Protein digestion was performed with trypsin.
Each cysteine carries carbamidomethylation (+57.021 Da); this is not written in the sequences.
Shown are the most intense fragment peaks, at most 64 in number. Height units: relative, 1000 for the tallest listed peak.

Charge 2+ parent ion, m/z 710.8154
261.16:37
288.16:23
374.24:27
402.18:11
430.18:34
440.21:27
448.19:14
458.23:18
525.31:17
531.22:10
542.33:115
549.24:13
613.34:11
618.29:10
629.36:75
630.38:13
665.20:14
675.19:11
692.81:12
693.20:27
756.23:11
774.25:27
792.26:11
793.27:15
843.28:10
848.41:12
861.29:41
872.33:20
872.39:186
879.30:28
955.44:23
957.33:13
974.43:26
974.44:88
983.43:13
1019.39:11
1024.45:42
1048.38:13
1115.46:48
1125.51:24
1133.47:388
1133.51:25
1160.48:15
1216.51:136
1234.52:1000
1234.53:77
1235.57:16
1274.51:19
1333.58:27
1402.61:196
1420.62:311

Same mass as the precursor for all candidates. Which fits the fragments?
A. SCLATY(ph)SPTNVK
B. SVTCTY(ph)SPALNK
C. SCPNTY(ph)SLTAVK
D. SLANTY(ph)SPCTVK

The answer is B, SVTCTY(ph)SPALNK. b and y ions matched: 2 for A, 15 for B, 2 for C and 2 for D.

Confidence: near certain
Identified fragments: 261.16: y2, 374.24: y3, 542.33: y5, 629.36: y6, 872.39: y7, 1133.47: y9, 1234.52: y10, 1333.58: y11, 288.16: b3, 448.19: b4, 549.24: b5, 792.26: b6, 879.30: b7, 1160.48: b10, 1274.51: b11, 525.31: y5-NH3, 955.44: y8-H2O, 1115.46: y9-H2O, 1216.51: y10-H2O, 430.18: b4-H2O, 531.22: b5-H2O, 774.25: b6-H2O, 861.29: b7-H2O, 1420.62: precursor